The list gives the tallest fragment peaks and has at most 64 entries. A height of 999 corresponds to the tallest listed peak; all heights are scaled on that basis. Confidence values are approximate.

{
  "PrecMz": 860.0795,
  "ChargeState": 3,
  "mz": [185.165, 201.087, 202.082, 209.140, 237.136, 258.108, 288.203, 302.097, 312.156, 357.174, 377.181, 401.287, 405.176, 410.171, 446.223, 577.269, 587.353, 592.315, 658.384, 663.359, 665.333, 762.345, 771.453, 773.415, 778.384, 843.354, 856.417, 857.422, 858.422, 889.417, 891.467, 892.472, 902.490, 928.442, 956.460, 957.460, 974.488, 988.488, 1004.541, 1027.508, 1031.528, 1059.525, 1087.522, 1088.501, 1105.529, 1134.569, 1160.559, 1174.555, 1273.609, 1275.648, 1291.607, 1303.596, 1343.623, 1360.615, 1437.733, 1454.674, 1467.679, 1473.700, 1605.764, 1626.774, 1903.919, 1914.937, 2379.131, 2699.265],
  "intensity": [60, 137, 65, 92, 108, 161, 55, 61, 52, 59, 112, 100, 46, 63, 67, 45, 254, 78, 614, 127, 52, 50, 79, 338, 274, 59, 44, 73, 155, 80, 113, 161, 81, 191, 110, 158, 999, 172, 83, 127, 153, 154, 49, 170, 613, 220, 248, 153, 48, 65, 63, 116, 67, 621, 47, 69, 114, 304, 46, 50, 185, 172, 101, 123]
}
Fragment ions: 288.203 is y_2 +LR, 401.287 is y_3 +L, 587.353 is y_5 +GE, 658.384 is y_6 +A, 773.415 is y_7 +D, 974.488 is y_9 +NS, 1105.529 is y_10 +M, 957.460 is y_18²⁺, 1087.522 is y_20²⁺ +IF, 201.087 is b_2 +AE, 258.108 is b_3 +G, 405.176 is b_4 +F, 665.333 is b_6 +IF, 889.417 is b_8 +SH, 988.488 is b_9 +V, 1059.525 is b_10 +A, 1174.555 is b_11 +D, 1303.596 is b_12 +E, 1360.615 is b_13 +G, 1473.700 is b_14 +L, 1088.501 is y_10-NH3, 377.181 is a_4, 1031.528 is a_10, 202.082 is int(NS), 209.140 is int(HV-CO), 237.136 is int(HV), 302.097 is int(DEG)
Assignment: AEGFIFSHVADEGLMNSDAGELLR - very strong
PTMs: none
Molecular formula: C112H172N30O38S
Calculated monoisotopic mass: 2577.2170 Da
Precursor error: -0.1 ppm
Backbone bonds with an ion: 17 of 23
Protein's organism: Nematostella vectensis

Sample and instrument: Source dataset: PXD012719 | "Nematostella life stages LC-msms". Organism: Nematostella vectensis. Enzyme: trypsin. Which instrument? Q Exactive. The peak lists were processed by MaxQuant, which moves fragments of known charge to their 1+ m/z.